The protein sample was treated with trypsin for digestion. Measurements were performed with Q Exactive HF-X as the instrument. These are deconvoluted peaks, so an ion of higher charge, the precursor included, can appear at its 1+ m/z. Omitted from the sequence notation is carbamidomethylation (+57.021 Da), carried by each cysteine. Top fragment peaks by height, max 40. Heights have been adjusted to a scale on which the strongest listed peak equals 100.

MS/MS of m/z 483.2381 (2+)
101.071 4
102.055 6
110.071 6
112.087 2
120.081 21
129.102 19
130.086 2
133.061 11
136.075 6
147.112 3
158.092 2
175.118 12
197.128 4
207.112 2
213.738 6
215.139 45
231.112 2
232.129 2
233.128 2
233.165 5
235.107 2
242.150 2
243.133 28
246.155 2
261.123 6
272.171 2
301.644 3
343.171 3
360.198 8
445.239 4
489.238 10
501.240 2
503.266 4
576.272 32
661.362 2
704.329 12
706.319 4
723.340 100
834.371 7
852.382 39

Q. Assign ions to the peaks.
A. [(102.055, "immonium E"), (112.087, "immonium R-NH3"), (120.081, "immonium F"), (158.092, "y1-NH3"), (175.118, "y1"), (207.112, "FS-CO internal"), (215.139, "a2"), (235.107, "FS internal"), (243.133, "b2"), (246.155, "y2"), (343.171, "y3-NH3"), (360.198, "y3"), (489.238, "y4"), (576.272, "y5"), (706.319, "y6-NH3"), (723.340, "y6"), (834.371, "y7-H2O"), (852.382, "y7")]

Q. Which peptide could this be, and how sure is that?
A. IEFSENAR - 0.99

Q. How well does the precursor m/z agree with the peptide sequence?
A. That is an error of +0.2 ppm, since the calculated m/z is 483.2380.

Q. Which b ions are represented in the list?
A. b2.

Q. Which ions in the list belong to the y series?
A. y1, y2, y3, y4, y5, y6 and y7.

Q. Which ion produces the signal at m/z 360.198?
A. mz=360.198; ion=y3; description=the last 3 residues (NAR), charge 1+